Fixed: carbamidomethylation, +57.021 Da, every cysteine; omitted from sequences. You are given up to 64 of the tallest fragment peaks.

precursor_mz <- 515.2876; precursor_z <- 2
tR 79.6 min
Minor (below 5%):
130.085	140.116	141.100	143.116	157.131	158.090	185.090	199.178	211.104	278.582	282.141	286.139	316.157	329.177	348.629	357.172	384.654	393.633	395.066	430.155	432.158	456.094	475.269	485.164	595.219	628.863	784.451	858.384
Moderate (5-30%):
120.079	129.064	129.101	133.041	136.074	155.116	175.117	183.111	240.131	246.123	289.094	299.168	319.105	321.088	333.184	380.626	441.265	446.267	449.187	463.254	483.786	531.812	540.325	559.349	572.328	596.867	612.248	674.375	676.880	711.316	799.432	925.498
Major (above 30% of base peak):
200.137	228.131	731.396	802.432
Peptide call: NLAGDIIGTR (confident, 99%)
Elemental formula: C43H76N14O15; Calculated monoisotopic mass: 1028.5615 Da; Intensity explained: 54%; Bonds covered: 7 of 9; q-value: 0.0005; Neutral mass: 1028.561 Da
What each peak is:
* 129.064 = internal AG
* 158.090 = y1-NH3+
* 175.117 = y1+
* 200.137 = a2+
* 211.104 = b2-NH3+
* 228.131 = b2+
* 282.141 = b3-NH3+
* 286.139 = internal GDI
* 299.168 = b3+
* 316.157 = y3-NH3+
* 329.177 = y6-NH3++
* 333.184 = y3+
* 357.172 = internal LAGD
* 446.267 = y4+
* 559.349 = y5+
* 674.375 = y6+
* 731.396 = y7+
* 802.432 = y8+

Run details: Experimental condition: organism: Nicotiana benthamiana. Peptides were produced with trypsin as the protease. Fragment spectra were generated by HCD and measured on Orbitrap Exploris 480.